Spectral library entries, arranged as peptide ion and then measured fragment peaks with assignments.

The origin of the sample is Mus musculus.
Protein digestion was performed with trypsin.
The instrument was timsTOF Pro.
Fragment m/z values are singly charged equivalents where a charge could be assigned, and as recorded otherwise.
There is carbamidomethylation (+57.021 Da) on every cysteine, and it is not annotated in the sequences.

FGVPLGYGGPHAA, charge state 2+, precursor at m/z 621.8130
290.12 = 3; 302.15 = 3;
325.20 = 3; 332.14 = 3;
373.23 = 4; 376.20 = 5;
390.19 = 7; 395.20 = 4 "y4";
401.23 = 4; 412.14 = 3;
426.21 = 3; 470.23 = 25 "y10 2+";
471.20 = 3; 480.25 = 3;
483.70 = 4; 488.25 = 3 "PLGYG internal";
502.96 = 3; 509.24 = 10 "y6";
519.30 = 5; 519.77 = 6 "y11 2+";
520.76 = 7; 535.32 = 4;
557.73 = 5; 558.25 = 5;
560.68 = 4; 570.25 = 6;
570.99 = 3; 583.26 = 3;
614.78 = 2; 634.97 = 3;
640.29 = 4; 641.30 = 5;
642.33 = 3; 671.77 = 3;
672.31 = 12 "y7"; 683.32 = 3;
729.33 = 56 "y8"; 732.34 = 3;
740.04 = 3; 748.39 = 3;
751.39 = 3; 761.37 = 3;
768.38 = 2; 769.39 = 4;
771.44 = 2; 842.42 = 18 "y9";
844.42 = 6; 846.37 = 4;
850.42 = 6; 852.40 = 3;
929.45 = 4; 939.47 = 100 "y10";
965.41 = 2; 984.49 = 4;
1052.47 = 6; 1081.47 = 6;
1090.56 = 2; 1099.48 = 6;
1115.46 = 3; 1182.56 = 8;
1223.59 = 5; 1224.52 = 8;
1226.58 = 24; 1243.58 = 70
Confidence: firm, 99%

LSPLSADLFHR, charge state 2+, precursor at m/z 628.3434
274.10 = 4; 298.18 = 18 "b3";
367.19 = 3; 374.15 = 6;
397.17 = 5; 436.87 = 1;
470.21 = 3; 480.75 = 8;
484.24 = 4; 485.25 = 1;
486.24 = 4; 495.23 = 7;
573.32 = 7; 586.24 = 4;
643.31 = 3; 652.32 = 2;
656.36 = 4; 670.35 = 3;
687.36 = 13 "y5"; 744.39 = 3;
758.40 = 32 "y6"; 769.47 = 3;
811.39 = 4; 827.44 = 3;
828.41 = 4 "y7-NH3"; 833.37 = 3;
845.43 = 100 "y7"; 847.43 = 7;
848.82 = 3; 852.50 = 3;
854.52 = 3; 881.46 = 6;
944.48 = 1; 958.52 = 42 "y8";
960.51 = 3; 1055.55 = 34;
1055.56 = 24 "y9"; 1056.59 = 11;
1142.63 = 17; 1152.59 = 3
Confidence: firm, 99%